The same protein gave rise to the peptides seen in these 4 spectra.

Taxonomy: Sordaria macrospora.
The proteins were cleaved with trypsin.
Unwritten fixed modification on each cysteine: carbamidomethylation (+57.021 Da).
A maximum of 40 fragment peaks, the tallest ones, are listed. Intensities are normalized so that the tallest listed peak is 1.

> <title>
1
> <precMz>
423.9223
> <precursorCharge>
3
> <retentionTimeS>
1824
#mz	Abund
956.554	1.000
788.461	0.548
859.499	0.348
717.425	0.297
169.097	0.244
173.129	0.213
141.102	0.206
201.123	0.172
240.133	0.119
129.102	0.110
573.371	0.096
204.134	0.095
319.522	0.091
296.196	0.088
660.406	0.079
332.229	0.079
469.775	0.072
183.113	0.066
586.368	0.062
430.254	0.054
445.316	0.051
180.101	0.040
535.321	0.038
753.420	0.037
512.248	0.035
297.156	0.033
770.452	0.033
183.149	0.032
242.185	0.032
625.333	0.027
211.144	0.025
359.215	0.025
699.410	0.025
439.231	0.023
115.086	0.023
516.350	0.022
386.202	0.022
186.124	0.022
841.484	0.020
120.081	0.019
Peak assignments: 204.13 = y2, 332.23 = y3, 445.32 = y4, 516.35 = y5, 573.37 = y6, 660.41 = y7, 717.43 = y8, 359.22 = y8^2+, 788.46 = y9, 859.50 = y10, 430.25 = y10^2+, 956.55 = y11, 319.52 = y11^3+, 535.32 = y12^2+, 201.12 = b2, 129.10 = y1-H2O, 186.12 = y2-H2O, 699.41 = y8-H2O, 770.45 = y9-H2O, 841.48 = y10-H2O, 469.78 = y11-H2O^2+, 183.11 = b2-H2O, 296.20 = b3-H2O, 173.13 = a2, 141.10 = int. PA-CO, 169.10 = int. PA, 183.15 = int. LP-CO, 211.14 = int. LP, 240.13 = int. PAA, 242.19 = int. LK, 297.16 = int. PAAG
Peptide call: ISLPAAGSGALKGK (high, 99%)

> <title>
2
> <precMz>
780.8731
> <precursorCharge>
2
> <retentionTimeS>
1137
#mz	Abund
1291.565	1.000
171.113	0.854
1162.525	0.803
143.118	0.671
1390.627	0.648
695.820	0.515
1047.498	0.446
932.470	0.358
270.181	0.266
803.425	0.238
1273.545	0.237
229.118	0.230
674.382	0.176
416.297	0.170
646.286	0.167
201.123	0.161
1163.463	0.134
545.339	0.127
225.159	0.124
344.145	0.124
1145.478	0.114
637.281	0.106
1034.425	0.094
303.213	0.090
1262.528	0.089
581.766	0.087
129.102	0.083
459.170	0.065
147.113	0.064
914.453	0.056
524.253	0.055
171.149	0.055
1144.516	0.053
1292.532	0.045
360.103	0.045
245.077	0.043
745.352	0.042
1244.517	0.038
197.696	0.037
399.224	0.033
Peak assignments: 147.11 = y1, 303.21 = y2, 416.30 = y3, 545.34 = y4, 674.38 = y5, 803.43 = y6, 932.47 = y7, 1047.50 = y8, 524.25 = y8^2+, 1162.53 = y9, 581.77 = y9^2+, 1291.57 = y10, 646.29 = y10^2+, 1390.63 = y11, 695.82 = y11^2+, 745.35 = y12^2+, 171.11 = b2, 270.18 = b3, 399.22 = b4, 129.10 = y1-H2O, 914.45 = y7-H2O, 1144.52 = y9-H2O, 1273.55 = y10-H2O, 637.28 = y10-H2O^2+, 143.12 = a2, 201.12 = int. VE-CO, 229.12 = int. VE, 245.08 = int. ED, 344.15 = int. VED, 360.10 = int. EDD, 459.17 = int. VEDD
Peptide call: AVVEDDEEEELRK (high, 99%)

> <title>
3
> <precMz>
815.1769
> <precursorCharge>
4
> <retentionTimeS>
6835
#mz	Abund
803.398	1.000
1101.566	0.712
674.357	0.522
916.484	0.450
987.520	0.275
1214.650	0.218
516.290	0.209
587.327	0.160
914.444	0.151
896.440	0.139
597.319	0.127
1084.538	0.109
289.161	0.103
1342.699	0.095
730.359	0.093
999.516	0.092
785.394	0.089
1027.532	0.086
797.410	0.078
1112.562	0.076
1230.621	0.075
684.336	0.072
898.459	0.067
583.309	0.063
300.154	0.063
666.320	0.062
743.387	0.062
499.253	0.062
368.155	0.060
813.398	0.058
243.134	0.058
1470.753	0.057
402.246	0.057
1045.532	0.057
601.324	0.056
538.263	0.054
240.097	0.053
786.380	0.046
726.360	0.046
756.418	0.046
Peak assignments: 289.16 = y2, 402.25 = y3, 516.29 = y4, 587.33 = y5, 674.36 = y6, 803.40 = y7, 916.48 = y8, 987.52 = y9, 1101.57 = y10, 1214.65 = y11, 1342.70 = y12, 1470.75 = y13, 300.15 = b3, 601.32 = b6, 730.36 = b7, 1045.53 = b10, 1230.62 = b12, 499.25 = y4-NH3, 785.39 = y7-H2O, 786.38 = y7-NH3, 898.46 = y8-H2O, 583.31 = b6-H2O, 813.40 = b8-H2O, 914.44 = b9-H2O, 1027.53 = b10-H2O, 1084.54 = b11-H2O, 243.13 = int. LE
Peptide call: VAESTLETTLGQITTLEQQINAIESANINR (high, 99%)

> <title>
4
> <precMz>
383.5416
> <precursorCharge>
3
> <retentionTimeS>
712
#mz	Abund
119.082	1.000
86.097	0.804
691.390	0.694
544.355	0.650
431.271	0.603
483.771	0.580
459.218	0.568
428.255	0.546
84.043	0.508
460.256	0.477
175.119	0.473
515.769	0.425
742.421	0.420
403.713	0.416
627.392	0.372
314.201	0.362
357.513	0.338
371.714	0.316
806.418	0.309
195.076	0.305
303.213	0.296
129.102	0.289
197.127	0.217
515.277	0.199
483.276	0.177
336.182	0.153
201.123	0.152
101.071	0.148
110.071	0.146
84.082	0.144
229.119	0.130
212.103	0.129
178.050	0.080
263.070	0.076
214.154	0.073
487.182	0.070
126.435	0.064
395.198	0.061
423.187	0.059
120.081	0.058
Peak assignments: 175.12 = y1, 303.21 = y2, 431.27 = y3, 544.36 = y4, 691.39 = y5, 806.42 = y6, 403.71 = y6^2+, 460.26 = y7^2+, 627.39 = y5-CH4SO, 742.42 = y6-CH4SO, 371.71 = y6-CH4SO^2+, 395.20 = y6-NH3^2+, 428.26 = y7-CH4SO^2+, 515.28 = y8-H2O^2+, 515.77 = y8-NH3^2+, 212.10 = b2-H2O, 201.12 = int. LD-CO, 229.12 = int. LD, 263.07 = int. DM[Oxidation], 84.04 = Q-NH3 immonium, 84.08 = K-NH3 immonium, 86.10 = L/I immonium, 101.07 = Q immonium
Peptide call: TQLDM[Oxidation]LQKR (high, 99%)

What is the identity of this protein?
Vacuolar-sorting protein SNF7 (SMACR_03977, A0A8S9A368).

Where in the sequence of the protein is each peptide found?
TQLDMLQKR (30-38), VAESTLETTLGQITTLEQQINAIESANINR (73-102), ISLPAAGSGALKGK (191-204), AVVEDDEEEELRK (207-219).

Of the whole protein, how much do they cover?
covered=66; length=226 residues; coverage=29%